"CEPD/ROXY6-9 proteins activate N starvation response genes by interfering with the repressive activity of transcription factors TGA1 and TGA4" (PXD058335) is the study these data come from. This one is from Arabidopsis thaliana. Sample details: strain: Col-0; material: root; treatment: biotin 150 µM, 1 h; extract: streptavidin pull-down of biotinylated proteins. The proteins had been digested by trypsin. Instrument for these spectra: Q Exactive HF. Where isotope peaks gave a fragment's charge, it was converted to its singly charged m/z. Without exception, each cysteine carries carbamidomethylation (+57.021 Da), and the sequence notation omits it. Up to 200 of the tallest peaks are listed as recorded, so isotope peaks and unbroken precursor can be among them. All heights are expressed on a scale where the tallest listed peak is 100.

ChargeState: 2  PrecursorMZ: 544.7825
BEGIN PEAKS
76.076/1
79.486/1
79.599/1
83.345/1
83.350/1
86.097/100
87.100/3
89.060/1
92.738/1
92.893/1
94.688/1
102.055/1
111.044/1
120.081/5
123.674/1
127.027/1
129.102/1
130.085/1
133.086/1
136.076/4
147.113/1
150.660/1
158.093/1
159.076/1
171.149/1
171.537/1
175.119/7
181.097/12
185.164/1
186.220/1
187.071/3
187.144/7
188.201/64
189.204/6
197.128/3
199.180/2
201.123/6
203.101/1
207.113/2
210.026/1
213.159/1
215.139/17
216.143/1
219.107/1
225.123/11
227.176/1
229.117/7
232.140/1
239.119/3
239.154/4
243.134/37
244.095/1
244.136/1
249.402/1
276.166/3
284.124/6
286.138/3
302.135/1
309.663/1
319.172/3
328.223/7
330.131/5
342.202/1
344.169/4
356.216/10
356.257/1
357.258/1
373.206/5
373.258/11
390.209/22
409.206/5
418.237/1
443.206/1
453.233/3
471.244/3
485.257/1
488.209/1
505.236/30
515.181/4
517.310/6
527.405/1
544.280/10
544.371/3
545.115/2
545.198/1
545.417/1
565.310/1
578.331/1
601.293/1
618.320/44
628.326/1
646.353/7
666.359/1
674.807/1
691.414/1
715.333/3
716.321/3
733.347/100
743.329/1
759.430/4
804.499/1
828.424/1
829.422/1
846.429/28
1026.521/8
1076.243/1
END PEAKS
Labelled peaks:
immonium L/I: 86.097
immonium L/I isotope: 87.100
a_1: 102.055
y_1-NH3: 158.093
y_1: 175.119
internal LL-CO: 199.180
internal LD-CO: 201.123
a_2: 215.139
a_2 isotope: 216.143
b_2-H2O: 225.123
internal LL: 227.176
internal LD: 229.117
b_2: 243.134
b_2 isotope: 244.136
y_2: 276.166
y_5++: 309.663
a_3: 328.223
internal LLD: 342.202
b_3: 356.216
y_3: 390.209
b_4-H2O: 453.233
b_4: 471.244
y_4-NH3: 488.209
y_4: 505.236
y_5-NH3: 601.293
y_5: 618.320
y_6-H2O: 715.333
y_6-NH3: 716.321
y_6: 733.347
y_7-H2O: 828.424
y_7: 846.429
Best candidate: (+27.99)-TLLDIDNTR 80% / T(+27.99)LLDIDNTR 10%
Protein: Keratin, type I cytoskeletal 9 (KRT9, P35527)
Measured neutral mass: 1087.550 Da